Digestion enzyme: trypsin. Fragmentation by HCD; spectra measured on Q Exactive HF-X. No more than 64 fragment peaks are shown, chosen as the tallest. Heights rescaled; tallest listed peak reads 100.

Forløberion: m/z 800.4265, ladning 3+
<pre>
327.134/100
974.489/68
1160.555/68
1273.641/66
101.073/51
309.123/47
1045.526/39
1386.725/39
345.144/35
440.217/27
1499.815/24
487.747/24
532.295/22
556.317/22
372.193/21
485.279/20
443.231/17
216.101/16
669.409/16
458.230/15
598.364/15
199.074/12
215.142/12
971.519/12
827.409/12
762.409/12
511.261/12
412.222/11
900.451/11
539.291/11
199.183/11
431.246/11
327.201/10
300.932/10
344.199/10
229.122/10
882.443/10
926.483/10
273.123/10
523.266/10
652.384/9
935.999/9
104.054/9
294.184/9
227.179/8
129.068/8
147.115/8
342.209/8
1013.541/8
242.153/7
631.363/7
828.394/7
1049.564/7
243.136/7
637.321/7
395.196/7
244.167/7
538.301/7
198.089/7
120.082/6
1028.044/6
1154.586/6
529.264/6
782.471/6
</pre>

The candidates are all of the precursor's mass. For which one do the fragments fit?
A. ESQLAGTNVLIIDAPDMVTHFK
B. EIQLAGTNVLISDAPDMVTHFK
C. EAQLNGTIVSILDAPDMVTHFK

The answer is A. Matching the b and y ions to the spectrum gives 22 for A, 14 for B and 17 for C.

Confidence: near certain
Marked peaks: imm(Q) = 101.073, imm(M) = 104.054, imm(F) = 120.082, int(AG) = 129.068, y1 = 147.115, int(SQ-H2O) = 198.089, b2-H2O = 199.074, int(LI-CO) = 199.183, int(SQ) = 216.101, int(LI) = 227.179, int(ID) = 229.122, int(QL) = 242.153, int(GTN) = 273.123, y2 = 294.184, b3-H2O = 327.134, int(IID) = 342.209, b3 = 345.144, int(GTNV) = 372.193, y3 = 431.246, b4-H2O = 440.217, b4 = 458.230, y8 2+ = 487.747, b5-H2O = 511.261, y9 2+ = 523.266, b5 = 529.264, y4 = 532.295, y5 = 631.363, y11 2+ = 637.321, y6 = 762.409, b9-H2O = 882.443, b9 = 900.451, y17 2+ = 935.999, y18 2+ = 971.519, y8 = 974.489, b10 = 1013.541, y9 = 1045.526, y10 = 1160.555, y11 = 1273.641, y12 = 1386.725, y13 = 1499.815